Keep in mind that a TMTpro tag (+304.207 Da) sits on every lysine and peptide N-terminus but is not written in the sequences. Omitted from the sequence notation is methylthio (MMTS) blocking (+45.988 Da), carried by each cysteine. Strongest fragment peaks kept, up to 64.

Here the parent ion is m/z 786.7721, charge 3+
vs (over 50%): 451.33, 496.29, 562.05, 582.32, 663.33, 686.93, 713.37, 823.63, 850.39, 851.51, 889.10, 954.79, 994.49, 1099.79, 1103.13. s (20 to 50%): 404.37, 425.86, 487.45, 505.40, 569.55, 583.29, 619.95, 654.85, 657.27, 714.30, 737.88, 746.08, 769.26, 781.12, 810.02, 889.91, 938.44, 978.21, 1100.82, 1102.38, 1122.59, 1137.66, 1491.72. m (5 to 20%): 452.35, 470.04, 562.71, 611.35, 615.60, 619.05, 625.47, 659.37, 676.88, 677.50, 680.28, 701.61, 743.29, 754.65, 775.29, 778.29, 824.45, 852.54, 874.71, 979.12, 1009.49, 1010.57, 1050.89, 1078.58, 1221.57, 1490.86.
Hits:
1) VSSVSSSALVSSLHMMK (0.99)
Protein's organism: Homo sapiens; Neutral mass: 2357.294 Da; Order not shown by the fragments: S2-V4, S12-L13
Annotation:
* 451.33 = y1
* 582.32 = y2
* 713.37 = y3
* 850.39 = y4
* 425.86 = y4++
* 1137.66 = y7
* 569.55 = y7++
* 619.05 = y8++
* 754.65 = y11++
* 978.21 = y16++
* 404.37 = b1
* 677.50 = b4
* 938.44 = b7
* 1009.49 = b8
* 505.40 = b8++
* 1122.59 = b9
* 562.05 = b9++
* 1221.57 = b10
* 611.35 = b10++
* 654.85 = b11++
* 823.63 = b14++
* 889.10 = b15++
* 954.79 = b16++
* 659.37 = b4-H2O
* 496.29 = b8-H2O++
* 746.08 = b13-H2O++ or y11-NH3++
* 1490.86 = b13-H2O or y11-NH3
* 781.12 = precursor-H2O+++
* 452.35 = y1 M+1
* 583.29 = y2 M+1
* 714.30 = y3 M+1

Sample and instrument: Source organism: Homo sapiens. Streptavidin pull-down of biotinylated proteins, on-bead LysC/trypsin digestion, TMTpro 16-plex labelling, high-pH reversed-phase fractionation into 5 fractions; nanoLC C18 on Orbitrap Fusion Lumos, SPS-MS3 reporter quantitation. Experimental condition: strain: neuroblastoma cell line expressing inducible ALK-BirA*; material: cells; extract: streptavidin pull-down of biotinylated proteins. The proteins underwent trypsin digestion. Which instrument and fragmentation? Orbitrap Fusion Lumos and CID. MS2 resolution: low (0.5 m/z tolerance).